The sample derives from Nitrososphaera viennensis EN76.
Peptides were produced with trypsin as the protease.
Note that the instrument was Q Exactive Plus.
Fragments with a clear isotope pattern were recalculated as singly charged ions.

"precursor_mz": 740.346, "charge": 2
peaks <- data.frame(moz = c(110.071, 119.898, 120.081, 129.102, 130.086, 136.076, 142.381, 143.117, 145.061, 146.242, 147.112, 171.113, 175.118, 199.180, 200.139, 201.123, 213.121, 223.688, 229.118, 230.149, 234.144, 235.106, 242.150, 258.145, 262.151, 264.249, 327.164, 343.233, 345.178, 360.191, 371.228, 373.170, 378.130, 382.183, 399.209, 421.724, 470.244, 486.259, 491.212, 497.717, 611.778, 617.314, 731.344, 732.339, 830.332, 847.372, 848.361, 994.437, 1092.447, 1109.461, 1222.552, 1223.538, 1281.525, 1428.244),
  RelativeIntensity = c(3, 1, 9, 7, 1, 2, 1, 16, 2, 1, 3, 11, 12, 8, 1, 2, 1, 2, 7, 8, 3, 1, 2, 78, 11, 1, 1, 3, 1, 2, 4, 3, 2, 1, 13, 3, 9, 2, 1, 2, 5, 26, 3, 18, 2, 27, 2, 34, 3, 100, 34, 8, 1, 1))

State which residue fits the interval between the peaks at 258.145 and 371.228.
The gap equals 113.083 and corresponds to leucine or isoleucine (L/I), which has a residue mass of 113.084.

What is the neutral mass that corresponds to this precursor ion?
M = (m/z − 1.00728) × 2 = 1478.677 Da.

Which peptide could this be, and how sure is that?
SGIIDFDDFAHSR (confidence 0.99)

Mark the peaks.
175.118 → y1 +R
262.151 → y2 +S
399.209 → y3 +H
470.244 → y4 +A
617.314 → y5 +F
732.339 → y6 +D
847.372 → y7 +D
994.437 → y8 +F
497.717 → y8^2
1109.461 → y9 +D
1222.552 → y10 +I
611.778 → y10^2
145.061 → b2 +SG
258.145 → b3 +I
371.228 → b4 +I
486.259 → b5 +D
382.183 → y3-NH3
830.332 → y7-NH3
1092.447 → y9-NH3
230.149 → a3
343.233 → a4
731.344 → prec-H2O^2
143.117 → GI-CO internal
171.113 → GI internal
201.123 → ID-CO internal
229.118 → ID internal
378.130 → DFD internal
491.212 → IDFD internal
110.071 → immonium H
120.081 → immonium F

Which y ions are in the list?
y1, y2, y3, y4, y5, y6, y7, y8, y9 and y10.